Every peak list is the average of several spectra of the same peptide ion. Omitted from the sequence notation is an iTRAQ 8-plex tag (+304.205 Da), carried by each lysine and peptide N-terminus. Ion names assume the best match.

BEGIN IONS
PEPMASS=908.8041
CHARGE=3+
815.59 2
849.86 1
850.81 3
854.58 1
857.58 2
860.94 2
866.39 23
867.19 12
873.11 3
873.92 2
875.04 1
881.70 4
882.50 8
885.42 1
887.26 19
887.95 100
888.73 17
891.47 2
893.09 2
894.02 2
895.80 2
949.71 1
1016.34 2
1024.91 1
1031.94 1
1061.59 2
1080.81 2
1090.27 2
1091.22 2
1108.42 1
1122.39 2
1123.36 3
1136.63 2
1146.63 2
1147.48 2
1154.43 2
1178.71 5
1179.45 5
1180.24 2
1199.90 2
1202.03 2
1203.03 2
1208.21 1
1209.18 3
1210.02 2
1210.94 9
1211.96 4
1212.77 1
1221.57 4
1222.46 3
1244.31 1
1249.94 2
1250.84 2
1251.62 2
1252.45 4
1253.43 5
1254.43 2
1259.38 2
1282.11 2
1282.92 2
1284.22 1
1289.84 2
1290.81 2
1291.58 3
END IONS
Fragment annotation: [(887.95, "b12 2+")]
Plausible peptides:
* LM(ox)EYGNMLVM(ox)EQENVKR - 0.45
* LM(ox)EYGNM(ox)LVMEQENVKR - 0.35
* LMEYGNM(ox)LVM(ox)EQENVKR - 0.10
Protein: Ribulose bisphosphate carboxylase/oxygenase activase, chloroplastic (RCA, P10896)
Residues: 393-409
Protein's organism: Arabidopsis thaliana

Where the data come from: In terms of species, the sample is from Arabidopsis thaliana. Acquired with CID fragmentation. Fragment tolerance: 0.5 m/z.